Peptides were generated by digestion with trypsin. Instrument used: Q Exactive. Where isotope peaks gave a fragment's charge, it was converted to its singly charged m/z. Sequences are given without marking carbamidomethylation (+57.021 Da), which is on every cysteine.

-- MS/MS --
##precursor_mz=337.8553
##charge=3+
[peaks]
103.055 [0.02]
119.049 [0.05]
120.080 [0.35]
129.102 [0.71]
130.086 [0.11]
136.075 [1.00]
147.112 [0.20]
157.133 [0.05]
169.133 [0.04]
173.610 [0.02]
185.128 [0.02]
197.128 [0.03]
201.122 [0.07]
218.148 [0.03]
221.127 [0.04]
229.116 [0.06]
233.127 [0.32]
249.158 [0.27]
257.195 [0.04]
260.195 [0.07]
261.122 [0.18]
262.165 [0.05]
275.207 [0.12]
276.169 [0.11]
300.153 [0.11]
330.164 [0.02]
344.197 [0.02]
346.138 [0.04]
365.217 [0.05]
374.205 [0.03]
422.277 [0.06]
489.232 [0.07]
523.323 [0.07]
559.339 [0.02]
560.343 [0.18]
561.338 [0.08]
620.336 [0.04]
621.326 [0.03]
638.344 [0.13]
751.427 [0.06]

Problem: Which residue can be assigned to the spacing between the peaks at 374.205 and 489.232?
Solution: The step is 115.027; aspartate (D) has residue mass 115.027 and matches it.

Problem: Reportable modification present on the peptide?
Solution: No reportable modification.

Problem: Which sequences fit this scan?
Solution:
1. PYLDTFKK (99%)

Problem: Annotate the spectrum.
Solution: {"imm F": 120.080, "y1-H2O": 129.102, "y1-NH3": 130.086, "imm Y": 136.075, "y1": 147.112, "int. LD-CO": 201.122, "int. LD": 229.116, "a2": 233.127, "y2-H2O": 257.195, "b2": 261.122, "y4(2+)": 262.165, "y2": 275.207, "int. FK": 276.169, "int. LDT": 330.164, "b3": 374.205, "y3": 422.277, "b4": 489.232, "y4": 523.323, "y5-H2O": 620.336, "y5-NH3": 621.326, "y5": 638.344, "y6": 751.427}

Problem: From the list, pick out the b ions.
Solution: b2, b3 and b4.

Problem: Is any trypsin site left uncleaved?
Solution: The chain stayed uncut after K7, which makes 1.

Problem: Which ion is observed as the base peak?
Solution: What appears at m/z 136.075 is imm Y, namely the immonium ion of tyrosine.